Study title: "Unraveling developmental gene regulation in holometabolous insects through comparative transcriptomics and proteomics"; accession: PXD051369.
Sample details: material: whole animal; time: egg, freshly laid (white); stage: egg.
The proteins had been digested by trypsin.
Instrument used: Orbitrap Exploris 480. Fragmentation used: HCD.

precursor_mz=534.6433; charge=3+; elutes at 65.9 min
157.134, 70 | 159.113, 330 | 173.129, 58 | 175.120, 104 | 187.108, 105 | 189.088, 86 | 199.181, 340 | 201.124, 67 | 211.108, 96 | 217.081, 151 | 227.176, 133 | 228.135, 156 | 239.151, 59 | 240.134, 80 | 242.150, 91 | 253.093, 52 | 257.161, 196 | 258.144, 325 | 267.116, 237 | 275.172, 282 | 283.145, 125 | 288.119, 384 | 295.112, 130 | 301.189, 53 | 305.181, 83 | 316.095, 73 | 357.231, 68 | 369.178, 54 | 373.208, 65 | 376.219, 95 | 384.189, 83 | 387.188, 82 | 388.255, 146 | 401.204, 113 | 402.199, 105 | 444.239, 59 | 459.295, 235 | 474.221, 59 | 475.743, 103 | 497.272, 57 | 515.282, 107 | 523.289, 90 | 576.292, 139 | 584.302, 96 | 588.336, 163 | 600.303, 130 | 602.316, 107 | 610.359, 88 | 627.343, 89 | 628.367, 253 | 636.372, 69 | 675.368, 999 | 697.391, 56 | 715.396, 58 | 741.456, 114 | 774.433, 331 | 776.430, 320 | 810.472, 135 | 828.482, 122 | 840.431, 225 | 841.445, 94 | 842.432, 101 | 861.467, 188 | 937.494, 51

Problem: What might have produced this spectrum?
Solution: LLKGESLSVSEAIQK (confidence 99%)

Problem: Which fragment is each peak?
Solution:
275.172	y2 +QK
388.255	y3 +I
459.295	y4 +A
588.336	y5 +E
675.368	y6 +S
774.433	y7 +V
861.467	y8 +S
227.176	b2 +LL
628.367	b6
741.456	b7 +L
828.482	b8 +S
257.161	y2-H2O
258.144	y2-NH3
610.359	b6-H2O
810.472	b8-H2O
199.181	a2
159.113	int SV-CO
173.129	int SL-CO
187.108	int SV
189.088	int ES-CO
201.124	int SL
217.081	int ES
242.150	int IQ
288.119	int SEA
387.188	int GESL
401.204	int SEAI
402.199	int KGES
Probable second peptide in the scan: VQGM(+15.99)LFAGTK/2 at m/z 534.28, with b2 228.135, y3 305.181, y4 376.219, y5 523.289, y6 636.372, y8 840.431